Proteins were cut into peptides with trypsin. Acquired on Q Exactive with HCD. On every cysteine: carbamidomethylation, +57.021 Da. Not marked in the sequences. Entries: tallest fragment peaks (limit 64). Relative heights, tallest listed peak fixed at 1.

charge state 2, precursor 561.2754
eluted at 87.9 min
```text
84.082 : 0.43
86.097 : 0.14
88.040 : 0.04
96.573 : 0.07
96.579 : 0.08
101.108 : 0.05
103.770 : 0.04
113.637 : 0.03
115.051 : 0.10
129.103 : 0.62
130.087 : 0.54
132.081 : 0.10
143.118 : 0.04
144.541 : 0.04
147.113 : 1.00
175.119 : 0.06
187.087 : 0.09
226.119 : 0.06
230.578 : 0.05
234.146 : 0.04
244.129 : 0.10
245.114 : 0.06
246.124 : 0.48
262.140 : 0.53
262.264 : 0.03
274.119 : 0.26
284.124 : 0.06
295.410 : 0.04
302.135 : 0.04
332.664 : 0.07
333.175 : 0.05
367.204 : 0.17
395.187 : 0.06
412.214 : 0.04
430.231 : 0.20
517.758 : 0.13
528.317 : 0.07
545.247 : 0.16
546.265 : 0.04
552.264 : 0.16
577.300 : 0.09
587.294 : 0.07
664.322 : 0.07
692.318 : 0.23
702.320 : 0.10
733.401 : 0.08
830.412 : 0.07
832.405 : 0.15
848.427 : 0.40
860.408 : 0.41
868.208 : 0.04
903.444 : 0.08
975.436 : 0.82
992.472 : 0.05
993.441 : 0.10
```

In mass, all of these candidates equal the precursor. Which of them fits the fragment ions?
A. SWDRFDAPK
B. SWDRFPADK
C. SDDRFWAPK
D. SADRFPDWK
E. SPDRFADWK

B: SWDRFPADK. b and y ions matched: 11 for A, 15 for B, 3 for C, 5 for D and 4 for E.

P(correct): 99%
Ions assigned:
147.113 y1
262.140 y2
333.175 y3
430.231 y4
577.300 y5
733.401 y6
367.204 y6²⁺
848.427 y7
517.758 y8²⁺
274.119 b2
545.247 b4
692.318 b5
395.187 b6²⁺
860.408 b7
975.436 b8
129.103 y1-H2O
130.087 y1-NH3
244.129 y2-H2O
245.114 y2-NH3
830.412 y7-H2O
246.124 a2
664.322 a5
552.264 prec-H2O²⁺
284.124 int(PAD)
84.082 K-NH3 immonium
88.040 D immonium
101.108 K immonium